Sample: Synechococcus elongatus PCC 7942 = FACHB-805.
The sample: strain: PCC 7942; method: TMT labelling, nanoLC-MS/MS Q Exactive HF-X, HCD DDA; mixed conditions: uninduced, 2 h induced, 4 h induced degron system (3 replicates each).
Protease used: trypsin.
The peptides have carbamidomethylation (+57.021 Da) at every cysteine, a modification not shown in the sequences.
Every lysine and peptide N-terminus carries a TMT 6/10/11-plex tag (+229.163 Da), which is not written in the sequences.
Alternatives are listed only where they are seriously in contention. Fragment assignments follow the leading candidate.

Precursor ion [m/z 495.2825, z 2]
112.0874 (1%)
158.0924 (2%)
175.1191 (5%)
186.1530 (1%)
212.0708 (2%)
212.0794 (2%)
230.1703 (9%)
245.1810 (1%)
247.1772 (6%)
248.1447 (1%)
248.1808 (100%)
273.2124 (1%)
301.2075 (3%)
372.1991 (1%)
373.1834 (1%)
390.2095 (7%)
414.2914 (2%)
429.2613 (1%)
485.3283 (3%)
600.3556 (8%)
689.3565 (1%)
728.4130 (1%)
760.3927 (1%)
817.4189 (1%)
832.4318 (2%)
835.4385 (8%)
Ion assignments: 175.1191 is y1; 390.2095 is y3; 689.3565 is y6; 301.2075 is b1; 414.2914 is b2; 485.3283 is b3; 600.3556 is b4; 728.4130 is b5; 158.0924 is y1-NH3; 372.1991 is y3-H2O; 373.1834 is y3-NH3; 273.2124 is a1; 112.0874 is R-NH3 immonium; 230.1703 is whole tag
Candidate sequences:
1) AIADQSR - 0.99
Mods: only the fixed ones; Molecular formula: C38[13C]4H73N12[15N]O14; Precursor error: -0.0 ppm; Share of listed intensity explained: 27%; Cleavages seen: 6 of 6; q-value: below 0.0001; Residues whose order the peaks leave open: none